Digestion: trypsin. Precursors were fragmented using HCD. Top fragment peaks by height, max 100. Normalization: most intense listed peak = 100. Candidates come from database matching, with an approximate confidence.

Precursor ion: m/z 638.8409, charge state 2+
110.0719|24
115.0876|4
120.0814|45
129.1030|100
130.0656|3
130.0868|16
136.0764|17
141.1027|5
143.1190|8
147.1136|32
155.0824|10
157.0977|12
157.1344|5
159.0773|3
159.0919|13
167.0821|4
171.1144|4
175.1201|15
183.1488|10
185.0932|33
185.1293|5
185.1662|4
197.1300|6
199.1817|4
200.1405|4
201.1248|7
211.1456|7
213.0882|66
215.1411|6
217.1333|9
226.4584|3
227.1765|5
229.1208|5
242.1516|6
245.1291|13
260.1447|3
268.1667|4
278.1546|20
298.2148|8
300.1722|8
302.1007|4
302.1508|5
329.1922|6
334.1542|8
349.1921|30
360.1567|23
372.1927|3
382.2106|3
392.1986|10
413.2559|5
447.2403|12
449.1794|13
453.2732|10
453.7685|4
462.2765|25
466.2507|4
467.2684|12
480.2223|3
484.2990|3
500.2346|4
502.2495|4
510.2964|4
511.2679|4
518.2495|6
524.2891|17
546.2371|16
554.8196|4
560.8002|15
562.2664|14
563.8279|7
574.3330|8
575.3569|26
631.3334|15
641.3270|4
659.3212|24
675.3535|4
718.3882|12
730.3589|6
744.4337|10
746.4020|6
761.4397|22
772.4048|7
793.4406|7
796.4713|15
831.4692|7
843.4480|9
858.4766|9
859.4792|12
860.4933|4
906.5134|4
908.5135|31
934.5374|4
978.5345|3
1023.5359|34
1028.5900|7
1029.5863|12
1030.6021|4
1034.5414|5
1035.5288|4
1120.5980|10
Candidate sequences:
1) GVPDFWLIAMK (0.99)
Error: -1.0 ppm | Intensity explained: 47% | Cleavages seen: 9 of 10 | Observed mass: 1275.667 Da | Residues whose order the peaks leave open: G1-V2
Identified fragments: 120.0814 (Imm-F) | 129.1030 (a2) | 130.0868 (y1-NH3) | 147.1136 (y1) | 157.0977 (b2) | 159.0919 (Imm-W) | 260.1447 (y2-H2O) | 278.1546 (y2) | 298.2148 (LIA internal) | 349.1921 (y3) | 360.1567 (PDF internal) | 413.2559 (WLI internal) | 447.2403 (FWL internal) | 462.2765 (y4) | 546.2371 (PDFW internal) | 560.8002 (y9++) | 562.2664 (DFWL internal) | 575.3569 (y5) | 659.3212 (PDFWL internal) | 761.4397 (y6) | 772.4048 (PDFWLI internal) | 908.5135 (y7) | 1023.5359 (y8) | 1120.5980 (y9)